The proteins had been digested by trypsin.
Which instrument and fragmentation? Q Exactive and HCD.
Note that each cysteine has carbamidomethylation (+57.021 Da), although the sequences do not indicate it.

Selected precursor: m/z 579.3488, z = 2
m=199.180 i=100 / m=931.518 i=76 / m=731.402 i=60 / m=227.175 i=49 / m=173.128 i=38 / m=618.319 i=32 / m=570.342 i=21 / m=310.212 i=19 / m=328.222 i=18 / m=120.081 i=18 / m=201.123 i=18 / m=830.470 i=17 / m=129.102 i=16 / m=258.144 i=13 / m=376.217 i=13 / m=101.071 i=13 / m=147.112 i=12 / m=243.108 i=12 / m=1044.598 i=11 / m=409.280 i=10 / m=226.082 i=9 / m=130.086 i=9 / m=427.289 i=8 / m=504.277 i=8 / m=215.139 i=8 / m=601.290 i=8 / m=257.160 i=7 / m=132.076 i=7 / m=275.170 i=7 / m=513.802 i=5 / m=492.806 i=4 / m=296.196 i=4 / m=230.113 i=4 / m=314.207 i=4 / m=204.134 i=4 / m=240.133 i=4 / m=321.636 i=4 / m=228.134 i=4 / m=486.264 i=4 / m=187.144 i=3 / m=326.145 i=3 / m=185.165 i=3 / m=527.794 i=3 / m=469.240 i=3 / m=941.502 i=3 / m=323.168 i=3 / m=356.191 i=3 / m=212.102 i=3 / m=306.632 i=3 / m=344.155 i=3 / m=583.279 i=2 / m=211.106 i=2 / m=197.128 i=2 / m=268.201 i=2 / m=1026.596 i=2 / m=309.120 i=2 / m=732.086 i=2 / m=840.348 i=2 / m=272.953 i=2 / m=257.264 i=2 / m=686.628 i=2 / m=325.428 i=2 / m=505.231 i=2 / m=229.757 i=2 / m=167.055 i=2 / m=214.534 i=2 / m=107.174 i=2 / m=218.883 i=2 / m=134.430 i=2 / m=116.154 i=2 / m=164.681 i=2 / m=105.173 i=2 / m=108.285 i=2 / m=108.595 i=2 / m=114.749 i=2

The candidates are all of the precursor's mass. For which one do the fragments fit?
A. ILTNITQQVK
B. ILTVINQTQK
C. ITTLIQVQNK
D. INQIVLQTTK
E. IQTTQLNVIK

Final answer: B, ILTVINQTQK.

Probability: 99%
Labelled peaks: y1 147.112, y2 275.170, y3 376.217, y4 504.277, y5 618.319, y6 731.402, y7 830.470, y8 931.518, y9 1044.598, b2 227.175, b3 328.222, b4 427.289, y1-H2O 129.102, y1-NH3 130.086, y2-H2O 257.160, y2-NH3 258.144, y4-H2O 486.264, y5-NH3 601.290, y9-H2O 1026.596, y9-H2O(2+) 513.802, b3-H2O 310.212, b4-H2O 409.280, a2 199.180, parent-H2O(2+) 570.342, internal TV-CO 173.128, internal LT-CO 187.144, internal LT-H2O 197.128, internal TV 201.123, internal QT-H2O 212.102, internal LT 215.139, internal IN 228.134, internal QT 230.113, internal NQ 243.108, internal LTV-H2O 296.196, internal LTV 314.207, internal NQT-H2O 326.145, internal NQT 344.155, internal INQ 356.191, immonium Q 101.071